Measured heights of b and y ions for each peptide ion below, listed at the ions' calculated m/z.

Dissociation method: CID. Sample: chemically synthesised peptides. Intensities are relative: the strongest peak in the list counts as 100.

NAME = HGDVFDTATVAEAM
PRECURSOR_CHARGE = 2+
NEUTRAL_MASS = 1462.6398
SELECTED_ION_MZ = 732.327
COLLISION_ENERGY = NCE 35
# peak_mz,int,Annotation
221.095,4,y2
350.138,3,y3
409.183,1,b4
421.175,14,y4
422.185,2,b8++
472.709,3,b9++
520.244,4,y5
522.243,9,b10++
556.251,3,b5
557.762,21,b11++
621.291,8,y6
622.283,41,b12++
657.802,100,b13++
671.278,4,b6
692.328,3,y7
772.326,3,b7
793.376,2,y8
843.363,11,b8
908.403,2,y9
944.411,8,b9
1043.479,47,b10
1055.471,1,y10
1114.516,13,b11
1243.559,16,b12
1314.596,2,b13
$$$$

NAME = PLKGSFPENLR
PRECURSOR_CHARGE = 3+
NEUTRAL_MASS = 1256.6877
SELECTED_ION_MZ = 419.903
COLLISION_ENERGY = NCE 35
# peak_mz,int,Annotation
175.119,4,y1
201.627,2,y3++
211.144,2,b2
242.150,1,b5++
288.203,3,y2
314.674,100,y5++
315.684,15,b6++
339.239,4,b3
364.211,6,b7++
388.208,12,y6++
396.261,5,b4
402.246,26,y3
428.732,2,b8++
431.725,2,y7++
483.293,2,b5
485.753,3,b9++
524.283,13,y9++
531.289,20,y4
542.295,2,b10++
580.825,18,y10++
628.341,30,y5
630.361,23,b6
$$$$

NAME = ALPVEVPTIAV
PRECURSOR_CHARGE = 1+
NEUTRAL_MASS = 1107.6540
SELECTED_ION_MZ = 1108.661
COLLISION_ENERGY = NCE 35
# peak_mz,int,Annotation
500.308,23,y5
510.292,2,b5
599.376,2,y6
609.361,17,b6
706.413,4,b7
728.419,3,y7
807.461,7,b8
920.545,100,b9
924.540,12,y9
991.582,28,b10
$$$$

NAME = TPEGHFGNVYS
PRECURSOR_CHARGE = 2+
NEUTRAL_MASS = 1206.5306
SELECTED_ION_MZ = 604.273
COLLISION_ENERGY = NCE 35
# peak_mz,int,Annotation
199.108,1,b2
269.113,27,y2
328.150,2,b3
412.190,2,y7++
420.685,4,b8++
470.220,48,b9++
482.225,1,y4
505.222,4,y9++
522.231,4,b5
539.246,4,y5
551.751,89,b10++
553.749,10,y10++
669.299,5,b6
686.314,5,y6
726.321,3,b7
823.373,1,y7
840.363,10,b8
880.395,4,y8
939.432,100,b9
1009.437,4,y9
1102.495,3,b10
$$$$

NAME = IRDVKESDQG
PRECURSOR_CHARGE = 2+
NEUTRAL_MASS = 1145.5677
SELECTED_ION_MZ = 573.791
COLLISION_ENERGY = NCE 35
# peak_mz,int,Annotation
204.098,9,y2
270.192,6,b2
319.125,1,y3
371.216,5,b6++
381.685,1,y7++
385.219,15,b3
406.157,6,y4
414.732,3,b7++
439.199,12,y8++
472.246,49,b8++
484.288,37,b4
517.249,18,y9++
535.199,29,y5
536.275,100,b9++
612.383,39,b5
663.294,15,y6
741.425,19,b6
762.363,13,y7
828.457,10,b7
877.390,12,y8
943.484,59,b8
$$$$

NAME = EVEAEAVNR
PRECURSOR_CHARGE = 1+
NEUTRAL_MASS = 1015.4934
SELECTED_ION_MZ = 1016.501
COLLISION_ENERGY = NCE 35
# peak_mz,int,Annotation
358.161,2,b3
388.230,4,y3
429.198,3,b4
459.267,74,y4
558.241,3,b5
588.310,4,y5
629.278,16,b6
659.347,100,y6
728.346,7,b7
788.390,4,y7
842.389,4,b8
887.458,53,y8
$$$$

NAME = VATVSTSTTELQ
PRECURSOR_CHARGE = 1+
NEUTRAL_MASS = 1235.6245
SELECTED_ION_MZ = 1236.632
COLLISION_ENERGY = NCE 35
# peak_mz,int,Annotation
458.261,3,b5
490.251,3,y4
559.309,3,b6
591.298,5,y5
646.341,5,b7
678.330,11,y6
747.388,5,b8
779.378,10,y7
848.436,14,b9
866.410,40,y8
965.479,40,y9
977.479,41,b10
1066.526,65,y10
1090.563,100,b11
1137.563,3,y11
$$$$

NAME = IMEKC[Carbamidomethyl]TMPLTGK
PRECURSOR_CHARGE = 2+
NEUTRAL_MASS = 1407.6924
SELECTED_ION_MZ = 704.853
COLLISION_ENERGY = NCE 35
# peak_mz,int,Annotation
204.134,3,y2
245.132,13,b2
305.182,14,y3
323.683,1,y6++
374.174,11,b3
382.177,2,b6++
418.266,7,y4
447.698,4,b7++
454.222,2,y8++
496.224,1,b8++
502.269,10,b4
515.319,85,y5
518.270,34,y9++
552.766,4,b9++
582.791,23,y10++
603.290,3,b10++
631.801,3,b11++
646.359,24,y6
648.311,39,y11++
662.300,24,b5
747.407,34,y7
763.348,7,b6
894.388,50,b7
907.438,100,y8
991.441,3,b8
1035.533,28,y9
1104.525,11,b9
1164.575,26,y10
1205.573,21,b10
1262.594,10,b11
$$$$

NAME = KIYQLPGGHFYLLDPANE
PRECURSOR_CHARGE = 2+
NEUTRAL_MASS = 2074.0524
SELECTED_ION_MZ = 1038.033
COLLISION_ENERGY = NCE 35
# peak_mz,int,Annotation
405.250,4,b3
430.193,47,y4
533.308,1,b4
545.220,12,y5
646.392,18,b5
658.304,2,y6
709.385,3,b12++
743.445,1,b6
765.927,7,b13++
771.388,4,y7
771.883,4,y14++
800.466,2,b7
823.440,23,b14++
857.488,3,b8
871.967,3,b15++
907.485,20,b16++
917.444,3,y16++
934.452,6,y8
964.507,31,b17++
973.986,4,y17++
994.547,9,b9
1081.520,3,y9
1141.615,11,b10
1218.579,2,y10
1275.600,2,y11
1304.679,13,b11
1332.622,2,y12
1417.763,15,b12
1429.675,43,y13
1530.847,34,b13
1542.759,6,y14
1645.874,100,b14
1833.881,1,y16
$$$$

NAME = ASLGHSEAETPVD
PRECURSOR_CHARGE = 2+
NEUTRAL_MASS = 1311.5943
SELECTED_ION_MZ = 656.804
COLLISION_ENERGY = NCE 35
# peak_mz,int,Annotation
233.113,1,y2
330.166,48,y3
431.214,28,y4
466.241,2,b5
492.225,3,b10++
540.751,14,b11++
553.273,1,b6
560.256,2,y5
577.770,3,y11++
590.286,77,b12++
621.286,2,y12++
631.293,3,y6
682.315,5,b7
753.353,6,b8
847.368,1,y8
882.395,39,b9
983.443,100,b10
984.427,33,y9
$$$$

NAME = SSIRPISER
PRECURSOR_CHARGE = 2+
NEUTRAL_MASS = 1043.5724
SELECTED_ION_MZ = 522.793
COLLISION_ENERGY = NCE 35
# peak_mz,int,Annotation
175.119,44,y1
252.642,10,y4++
288.155,1,b3
301.169,4,y5++
304.162,3,y2
371.216,7,b7++
379.219,3,y6++
391.194,7,y3
435.738,15,b8++
444.257,34,b4
479.277,5,y8++
504.278,30,y4
541.309,3,b5
601.330,100,y5
654.393,15,b6
741.425,14,b7
870.516,64,y7
$$$$

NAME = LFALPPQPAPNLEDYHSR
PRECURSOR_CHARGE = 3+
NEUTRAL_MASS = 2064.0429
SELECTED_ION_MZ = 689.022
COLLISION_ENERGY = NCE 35
# peak_mz,int,Annotation
261.160,8,b2
262.151,2,y2
332.197,20,b3
445.281,14,b4
517.239,2,y8++
542.334,4,b5
565.765,4,y9++
639.386,2,b6
649.810,2,y11++
677.300,10,y5
762.365,3,y13++
767.445,1,b7
810.892,100,y14++
864.498,2,b8
867.434,6,y15++
902.457,3,b16++
902.952,13,y16++
919.427,2,y7
935.535,3,b9
945.973,1,b17++
1033.470,1,y8
$$$$